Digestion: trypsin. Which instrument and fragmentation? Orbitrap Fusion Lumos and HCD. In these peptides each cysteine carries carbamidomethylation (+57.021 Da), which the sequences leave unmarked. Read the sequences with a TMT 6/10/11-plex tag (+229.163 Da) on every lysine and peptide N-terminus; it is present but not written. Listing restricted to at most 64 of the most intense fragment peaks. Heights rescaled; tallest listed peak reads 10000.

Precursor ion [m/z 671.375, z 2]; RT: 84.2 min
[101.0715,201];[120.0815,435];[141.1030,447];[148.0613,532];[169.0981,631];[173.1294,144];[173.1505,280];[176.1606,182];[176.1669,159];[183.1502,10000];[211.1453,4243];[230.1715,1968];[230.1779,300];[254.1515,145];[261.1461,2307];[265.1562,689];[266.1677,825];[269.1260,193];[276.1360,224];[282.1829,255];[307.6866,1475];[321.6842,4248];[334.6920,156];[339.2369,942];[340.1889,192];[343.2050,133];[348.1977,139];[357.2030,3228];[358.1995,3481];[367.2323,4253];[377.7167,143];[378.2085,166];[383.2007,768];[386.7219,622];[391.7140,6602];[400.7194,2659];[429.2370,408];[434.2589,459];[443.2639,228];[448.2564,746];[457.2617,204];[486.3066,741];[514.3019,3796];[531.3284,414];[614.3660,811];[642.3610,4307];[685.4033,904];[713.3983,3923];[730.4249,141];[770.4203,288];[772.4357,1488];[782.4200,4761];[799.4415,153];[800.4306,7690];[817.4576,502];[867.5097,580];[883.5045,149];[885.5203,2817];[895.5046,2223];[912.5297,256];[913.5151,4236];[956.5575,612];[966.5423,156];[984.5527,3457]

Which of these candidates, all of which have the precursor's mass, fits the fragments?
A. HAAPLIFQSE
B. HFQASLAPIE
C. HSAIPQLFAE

Best fit: B
b and y ions that find a matching peak: 2 for A, 13 for B and 3 for C.

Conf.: 99%
Assignments: 148.0613 = y1, 261.1461 = y2, 358.1995 = y3, 429.2370 = y4, 367.2323 = b1, 514.3019 = b2, 642.3610 = b3, 713.3983 = b4, 800.4306 = b5, 400.7194 = b5^2+, 913.5151 = b6, 457.2617 = b6^2+, 984.5527 = b7, 340.1889 = y3-H2O, 782.4200 = b5-H2O, 391.7140 = b5-H2O^2+, 895.5046 = b6-H2O, 448.2564 = b6-H2O^2+, 966.5423 = b7-H2O, 339.2369 = a1, 486.3066 = a2, 614.3660 = a3, 685.4033 = a4, 772.4357 = a5, 885.5203 = a6, 956.5575 = a7, 141.1030 = internal-AP-CO, 169.0981 = internal-AP, 183.1502 = internal-PI-CO, 211.1453 = internal-PI, 276.1360 = internal-FQ, 282.1829 = internal-LAP, 101.0715 = imm. Q, 120.0815 = imm. F, 230.1715 = cleaved tag